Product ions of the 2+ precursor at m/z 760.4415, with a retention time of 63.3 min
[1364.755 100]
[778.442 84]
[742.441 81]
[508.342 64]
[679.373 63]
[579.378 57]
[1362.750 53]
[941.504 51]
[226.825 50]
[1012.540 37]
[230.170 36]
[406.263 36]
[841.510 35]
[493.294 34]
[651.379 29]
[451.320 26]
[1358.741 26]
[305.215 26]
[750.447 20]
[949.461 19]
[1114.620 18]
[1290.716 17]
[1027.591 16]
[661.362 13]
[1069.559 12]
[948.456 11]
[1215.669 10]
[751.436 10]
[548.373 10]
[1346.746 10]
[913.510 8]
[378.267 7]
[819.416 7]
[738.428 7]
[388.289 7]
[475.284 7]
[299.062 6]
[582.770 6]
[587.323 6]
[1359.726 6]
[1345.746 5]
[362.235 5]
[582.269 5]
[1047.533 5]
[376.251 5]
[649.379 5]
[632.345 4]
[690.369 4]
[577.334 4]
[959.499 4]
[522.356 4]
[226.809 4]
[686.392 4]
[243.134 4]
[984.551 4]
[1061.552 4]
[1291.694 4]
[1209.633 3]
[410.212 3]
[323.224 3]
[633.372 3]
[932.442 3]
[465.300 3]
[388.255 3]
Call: (+304.21)-TSWVYAGK(+304.21) (confident, 99%)
Elemental formula: C59[13C]14H112N12[15N]4O18
Theoretical neutral mass: 1518.8692 Da
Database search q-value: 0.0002
Observed mass: 1518.868 Da
Interpreted peaks: intact tag (305.215); a1 (378.267); b1 (406.263); y1 (451.320); a2 (465.300); b2-H2O (475.284); b2 (493.294); y2 (508.342); y3 (579.378); a3 (651.379); b3-H2O (661.362); b3 (679.373); y4 (742.441); a4 (750.447); prec-H2O++ (751.436); b4 (778.442); y5 (841.510); a5 (913.510); b5 (941.504); a6 (984.551); b6 (1012.540); y6 (1027.591); b7 (1069.559); y7 (1114.620)

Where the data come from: For digestion, trypsin was used. Recorded on Orbitrap Fusion Lumos.